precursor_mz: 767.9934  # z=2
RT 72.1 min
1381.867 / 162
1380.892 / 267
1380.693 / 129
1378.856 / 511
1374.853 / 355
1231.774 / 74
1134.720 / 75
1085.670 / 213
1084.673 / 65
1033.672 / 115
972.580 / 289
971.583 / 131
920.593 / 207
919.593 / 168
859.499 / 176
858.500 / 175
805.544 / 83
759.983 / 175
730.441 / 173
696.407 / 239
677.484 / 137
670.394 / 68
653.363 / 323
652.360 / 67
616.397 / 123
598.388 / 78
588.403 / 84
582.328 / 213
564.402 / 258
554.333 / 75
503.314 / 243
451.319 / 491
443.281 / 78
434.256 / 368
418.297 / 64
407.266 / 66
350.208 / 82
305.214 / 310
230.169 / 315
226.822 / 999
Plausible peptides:
- (+304.21)-PTINQLIK(+304.21) - confident, 99%
Modifications: a TMTpro tag on the N-terminus and a TMTpro tag on K8 | Calculated monoisotopic mass: 1533.9740 Da | Mass error: -1.1 ppm | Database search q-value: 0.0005 | Taxon: Bdellovibrio bacteriovorus | Neutral mass: 1533.972 Da | Stretches of unproven order: P1-T2
Interpreted peaks:
451.319	y1
305.214	intact tag
564.402	y2
503.314	b2
859.499	b5 iso1
858.500	b5
730.441	b4
919.593	y5
677.484	y3
971.583	b6
616.397	b3
588.403	a3
805.544	y4
598.388	b3-H2O
1084.673	b7

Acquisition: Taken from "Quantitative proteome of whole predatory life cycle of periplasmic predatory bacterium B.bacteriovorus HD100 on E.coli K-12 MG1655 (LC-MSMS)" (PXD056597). In terms of species, the sample is from Bdellovibrio bacteriovorus HD100. The study measures the proteome of the predatory bacterium Bdellovibrio bacteriovorus HD100 across its whole predatory life cycle on Escherichia coli K-12 MG1655 prey, sampling from 15 min to 7 h after mixing, plus attack-phase predator and prey-only controls. Each biological replicate (five in total) was TMTpro 18-plex labelled with a pooled reference, then fractionated at high pH before LC-MS/MS. Protein digestion was performed with trypsin. MS/MS acquired on Orbitrap Fusion Lumos.